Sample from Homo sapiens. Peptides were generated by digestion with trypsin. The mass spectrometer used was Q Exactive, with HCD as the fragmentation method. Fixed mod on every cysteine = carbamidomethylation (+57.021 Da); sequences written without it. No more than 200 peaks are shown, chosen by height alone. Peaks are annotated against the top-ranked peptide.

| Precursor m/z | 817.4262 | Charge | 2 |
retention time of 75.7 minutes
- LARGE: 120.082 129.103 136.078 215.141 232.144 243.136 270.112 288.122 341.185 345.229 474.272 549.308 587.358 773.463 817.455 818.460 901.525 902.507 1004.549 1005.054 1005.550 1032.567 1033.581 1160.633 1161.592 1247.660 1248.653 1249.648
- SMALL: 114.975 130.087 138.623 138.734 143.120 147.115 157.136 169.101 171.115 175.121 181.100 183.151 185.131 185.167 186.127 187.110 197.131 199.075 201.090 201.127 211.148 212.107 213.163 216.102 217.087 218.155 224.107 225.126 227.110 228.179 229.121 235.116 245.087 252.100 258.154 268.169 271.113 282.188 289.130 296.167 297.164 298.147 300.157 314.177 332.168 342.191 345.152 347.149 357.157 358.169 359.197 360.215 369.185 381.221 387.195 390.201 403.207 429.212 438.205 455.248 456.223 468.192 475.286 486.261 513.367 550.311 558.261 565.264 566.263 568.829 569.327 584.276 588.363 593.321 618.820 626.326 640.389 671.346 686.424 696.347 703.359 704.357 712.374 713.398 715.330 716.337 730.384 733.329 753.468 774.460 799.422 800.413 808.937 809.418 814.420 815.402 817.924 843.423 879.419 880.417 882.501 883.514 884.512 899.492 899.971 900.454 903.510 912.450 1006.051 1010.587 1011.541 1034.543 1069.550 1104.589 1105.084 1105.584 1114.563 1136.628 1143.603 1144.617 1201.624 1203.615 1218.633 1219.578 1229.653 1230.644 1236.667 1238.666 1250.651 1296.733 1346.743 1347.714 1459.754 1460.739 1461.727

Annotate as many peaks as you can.
175.121 [y1] | 232.144 [y2] | 345.229 [y3] | 474.272 [y4] | 587.358 [y5] | 686.424 [y6] | 773.463 [y7] | 901.525 [y8] | 1032.567 [y9] | 1160.633 [y10] | 1247.660 [y11] | 1346.743 [y12] | 217.087 [b2] | 288.122 [b3] | 387.195 [b4] | 733.329 [b7] | 883.514 [y8-H2O] | 1143.603 [y10-NH3] | 1229.653 [y11-H2O] | 1230.644 [y11-NH3] | 199.075 [b2-H2O] | 270.112 [b3-H2O] | 369.185 [b4-H2O] | 584.276 [b6-H2O] | 359.197 [a4] | 300.157 [int ELG] | 271.113 [b3-H2O M+1] | 588.363 [y5 M+1] | 774.460 [y7 M+1] | 1248.653 [y11 M+1] | 1249.648 [y11 M+2] | 1250.651 [y11 M+3]

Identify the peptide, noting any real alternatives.
ESAVSQMQSVIELGR
How sure: firm